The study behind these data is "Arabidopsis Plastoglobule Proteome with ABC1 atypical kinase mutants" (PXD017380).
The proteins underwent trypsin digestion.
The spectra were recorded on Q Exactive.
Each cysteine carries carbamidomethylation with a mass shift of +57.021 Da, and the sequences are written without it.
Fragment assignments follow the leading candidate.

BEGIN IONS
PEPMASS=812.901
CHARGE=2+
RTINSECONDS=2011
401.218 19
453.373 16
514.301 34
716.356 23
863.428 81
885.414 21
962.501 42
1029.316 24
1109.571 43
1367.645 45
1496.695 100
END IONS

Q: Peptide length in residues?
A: It has 13 residues.

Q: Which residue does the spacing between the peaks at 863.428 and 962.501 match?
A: A residue mass of 99.068, that of valine (V), matches the observed gap of 99.073.

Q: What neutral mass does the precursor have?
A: 1623.787 Da, the result of (m/z minus 1.00728) times 2.

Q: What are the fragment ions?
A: 401.218 = y3 +PER, 514.301 = y4 +I, 716.356 = y6 +SD, 863.428 = y7 +F, 962.501 = y8 +V, 1109.571 = y9 +F, 1367.645 = y11 +EE, 1496.695 = y12 +E

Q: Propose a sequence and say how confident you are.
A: {"KEEEFVFSDIPER": 0.99}

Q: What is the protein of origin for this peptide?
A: Puromycin-sensitive aminopeptidase (MPA1, Q8H0S9), residues 527 to 539; number of other genes with the same peptide: 4.

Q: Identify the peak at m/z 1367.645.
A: Ion: y11. m/z: 1367.645. Corresponds to the last 11 residues (EEFVFSDIPER), charge 1+.

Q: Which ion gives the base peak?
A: m/z 1496.695 is due to y12, that is, the last 12 residues (EEEFVFSDIPER), charge 1+.